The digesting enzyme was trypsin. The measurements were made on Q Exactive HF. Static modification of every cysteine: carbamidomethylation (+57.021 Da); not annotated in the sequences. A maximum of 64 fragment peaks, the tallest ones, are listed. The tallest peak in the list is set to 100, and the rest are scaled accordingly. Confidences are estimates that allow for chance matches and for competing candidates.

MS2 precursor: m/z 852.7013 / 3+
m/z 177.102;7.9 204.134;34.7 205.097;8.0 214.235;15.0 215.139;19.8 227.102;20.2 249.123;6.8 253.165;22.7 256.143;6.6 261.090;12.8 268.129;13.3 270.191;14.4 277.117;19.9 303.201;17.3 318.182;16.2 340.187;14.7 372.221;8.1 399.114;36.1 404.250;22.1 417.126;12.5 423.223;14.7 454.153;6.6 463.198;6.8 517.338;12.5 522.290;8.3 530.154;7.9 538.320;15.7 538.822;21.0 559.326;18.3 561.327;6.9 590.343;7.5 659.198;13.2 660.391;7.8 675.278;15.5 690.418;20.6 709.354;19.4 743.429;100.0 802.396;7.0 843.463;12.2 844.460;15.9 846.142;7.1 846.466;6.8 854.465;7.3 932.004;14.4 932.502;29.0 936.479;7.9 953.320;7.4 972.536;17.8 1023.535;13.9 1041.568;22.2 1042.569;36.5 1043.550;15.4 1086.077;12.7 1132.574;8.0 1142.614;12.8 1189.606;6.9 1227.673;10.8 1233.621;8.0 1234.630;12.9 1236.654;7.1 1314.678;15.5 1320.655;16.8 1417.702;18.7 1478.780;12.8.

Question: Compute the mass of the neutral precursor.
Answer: 2555.082 Da; that is (m/z − 1.00728) times 3.

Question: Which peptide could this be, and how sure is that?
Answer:
1) EGDDMEFEWPSTCTQPELTVGK (high, 99%)

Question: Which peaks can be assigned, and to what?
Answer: 743.429 [y7], 399.114 [b4-H2O], 204.134 [y2], 404.250 [y4], 709.354 [y13(2+)], 1417.702 [y13], 972.536 [y9], 303.201 [y3], 1320.655 [y12], 675.278 [internal PSTCTQ], 340.187 [internal PEL], 659.198 [b6-H2O], 517.338 [y5], 417.126 [b4], 372.221 [y7(2+)], 1233.621 [y11], 1132.574 [y10], 530.154 [b5-H2O], 953.320 [b8], 854.465 [y8-NH3], 802.396 [y14(2+)], 463.198 [internal FEW]

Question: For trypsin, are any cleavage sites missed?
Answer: Zero missed sites.

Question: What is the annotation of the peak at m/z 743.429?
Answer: It is y7 at m/z 743.429: the last 7 residues (PELTVGK), charge 1+.

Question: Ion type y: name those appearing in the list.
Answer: y2, y3, y4, y5, y7, y9, y10, y11, y12, y13 and y14.

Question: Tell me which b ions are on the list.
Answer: b4 and b8.